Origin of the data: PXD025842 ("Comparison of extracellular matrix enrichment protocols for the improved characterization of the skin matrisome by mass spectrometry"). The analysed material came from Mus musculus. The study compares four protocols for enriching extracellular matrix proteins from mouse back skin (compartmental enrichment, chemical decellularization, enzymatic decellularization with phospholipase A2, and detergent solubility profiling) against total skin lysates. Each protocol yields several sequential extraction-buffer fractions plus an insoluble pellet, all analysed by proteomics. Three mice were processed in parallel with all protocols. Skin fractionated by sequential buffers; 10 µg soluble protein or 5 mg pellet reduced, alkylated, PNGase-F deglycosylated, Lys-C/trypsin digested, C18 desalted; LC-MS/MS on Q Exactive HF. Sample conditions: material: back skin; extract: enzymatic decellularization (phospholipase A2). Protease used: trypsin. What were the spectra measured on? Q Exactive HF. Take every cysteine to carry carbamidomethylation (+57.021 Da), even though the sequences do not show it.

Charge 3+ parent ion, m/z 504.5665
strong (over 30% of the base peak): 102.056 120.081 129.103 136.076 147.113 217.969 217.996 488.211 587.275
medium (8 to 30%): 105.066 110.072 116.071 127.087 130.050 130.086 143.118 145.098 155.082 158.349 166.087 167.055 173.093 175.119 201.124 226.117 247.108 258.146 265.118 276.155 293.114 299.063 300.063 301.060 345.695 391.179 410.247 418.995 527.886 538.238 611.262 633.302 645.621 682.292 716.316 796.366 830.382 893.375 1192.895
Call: N[Deamidated]RTDVEYELDEK 95%
Mods: deamidation on N1
Formula: C63H98N16O27
Theoretical neutral mass: 1510.6787 Da
Cleavages seen: 7 of 11
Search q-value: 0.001
Neutral mass: 1510.678 Da
Residues the ladder does not order: N1-D4, E8-L9
Fragment ions: 102.056 immonium E, 129.103 y1-18, 130.086 y1-17, 136.076 immonium Y, 147.113 y1, 258.146 y2-18, 276.155 y2, 391.179 y3, 488.211 b4, 587.275 b5, 633.302 y5, 716.316 b6, 796.366 y6